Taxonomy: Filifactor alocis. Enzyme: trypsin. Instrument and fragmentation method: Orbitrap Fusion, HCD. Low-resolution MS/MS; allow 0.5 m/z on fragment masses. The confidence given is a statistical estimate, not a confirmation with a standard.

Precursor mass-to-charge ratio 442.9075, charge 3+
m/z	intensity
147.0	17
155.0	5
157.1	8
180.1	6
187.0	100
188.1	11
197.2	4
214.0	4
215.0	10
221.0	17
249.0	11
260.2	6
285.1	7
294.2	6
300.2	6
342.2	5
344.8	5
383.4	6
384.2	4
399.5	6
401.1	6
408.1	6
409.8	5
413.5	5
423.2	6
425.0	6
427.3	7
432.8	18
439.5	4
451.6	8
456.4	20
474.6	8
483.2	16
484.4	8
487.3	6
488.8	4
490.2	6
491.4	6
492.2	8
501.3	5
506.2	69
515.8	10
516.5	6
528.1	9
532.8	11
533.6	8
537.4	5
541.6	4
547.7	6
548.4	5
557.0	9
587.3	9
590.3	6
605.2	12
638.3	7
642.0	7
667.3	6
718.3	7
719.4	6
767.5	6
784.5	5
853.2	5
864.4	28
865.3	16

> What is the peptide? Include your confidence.
TIM(+15.99)TPEHQLIK (confidence 0.99)

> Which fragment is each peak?
147.0 -> y1 +K, 260.2 -> y2 +I, 501.3 -> y4 +QL, 638.3 -> y5 +H, 384.2 -> y6^2+ +E, 864.4 -> y7 +P, 432.8 -> y7^2+, 557.0 -> y9^2+ +M(+15.99)T, 215.0 -> b2 +TI, 187.0 -> a2, 483.2 -> y8^2+ or y4-H2O, 865.3 -> y7 M+1

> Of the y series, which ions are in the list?
y1, y2, y4, y5, y6, y7 and y9.

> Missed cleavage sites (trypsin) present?
There are none.

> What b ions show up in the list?
b2.

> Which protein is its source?
CBS domain protein (HMPREF0389_00578, D6GSM0), residues 5 to 15.